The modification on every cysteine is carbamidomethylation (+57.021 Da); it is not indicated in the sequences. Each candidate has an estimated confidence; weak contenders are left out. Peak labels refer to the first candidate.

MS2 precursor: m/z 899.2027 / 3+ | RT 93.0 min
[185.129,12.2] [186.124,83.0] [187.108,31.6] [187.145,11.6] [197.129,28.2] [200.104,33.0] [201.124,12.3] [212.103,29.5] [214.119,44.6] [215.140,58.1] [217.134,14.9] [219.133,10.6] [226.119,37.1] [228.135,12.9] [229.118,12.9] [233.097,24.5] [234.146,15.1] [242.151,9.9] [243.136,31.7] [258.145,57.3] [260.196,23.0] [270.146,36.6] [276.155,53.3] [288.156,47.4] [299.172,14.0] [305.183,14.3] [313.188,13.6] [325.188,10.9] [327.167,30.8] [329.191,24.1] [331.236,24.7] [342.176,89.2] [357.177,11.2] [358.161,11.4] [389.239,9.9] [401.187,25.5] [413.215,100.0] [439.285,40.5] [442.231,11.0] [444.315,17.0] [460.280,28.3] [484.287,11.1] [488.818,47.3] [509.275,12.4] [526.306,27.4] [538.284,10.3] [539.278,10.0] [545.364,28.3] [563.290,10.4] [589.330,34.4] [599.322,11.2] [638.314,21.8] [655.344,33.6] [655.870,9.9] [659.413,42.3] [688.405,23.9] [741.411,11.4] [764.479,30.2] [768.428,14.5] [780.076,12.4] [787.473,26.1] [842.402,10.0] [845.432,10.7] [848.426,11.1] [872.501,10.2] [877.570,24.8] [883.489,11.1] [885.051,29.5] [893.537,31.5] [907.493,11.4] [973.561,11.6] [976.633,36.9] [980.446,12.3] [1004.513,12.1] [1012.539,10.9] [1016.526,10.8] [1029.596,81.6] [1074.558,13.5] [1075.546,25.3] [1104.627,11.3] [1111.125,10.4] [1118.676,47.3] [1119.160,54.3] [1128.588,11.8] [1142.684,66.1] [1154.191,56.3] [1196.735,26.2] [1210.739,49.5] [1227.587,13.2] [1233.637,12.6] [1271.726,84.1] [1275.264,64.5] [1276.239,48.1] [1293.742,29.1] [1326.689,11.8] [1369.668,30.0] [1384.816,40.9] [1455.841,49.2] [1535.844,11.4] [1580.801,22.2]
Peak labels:
276.155,y2
389.239,y3
460.280,y4
589.330,y5
1293.742,y11
1535.844,y14
768.428,y14++
764.479,b7
877.570,b8
439.285,b8++
976.633,b9
488.818,b9++
545.364,b10++
885.051,b17++
1118.676,b21++
1154.191,b22++
1210.739,b23++
1275.264,b24++
258.145,y2-H2O
1384.816,b14-H2O
893.537,p-NH3+++
242.151,internal LAG
299.172,internal GLQ
442.231,internal QLEA
Putative peptide: RLPGLQVLVLAGGQPIRPQLEALEK
How sure: 0.99
Molecular formula: C122H211N35O33
Calculated mass: 2694.5909 Da
Precursor error: -1.7 ppm
Protein: ATP-independent RNA helicase DbpA (dbpA, Q1CXY8)
Protein positions: 95-119
Order not fixed by the main ion series: R1-V7, G12-Q14, P15-R17, P18-L20

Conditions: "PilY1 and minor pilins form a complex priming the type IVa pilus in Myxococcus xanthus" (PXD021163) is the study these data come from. Origin (species): Myxococcus xanthus DK 1622. Experimental condition: strain: DK1622 derivative. The proteins were cleaved with trypsin. Instrument of acquisition: Q Exactive.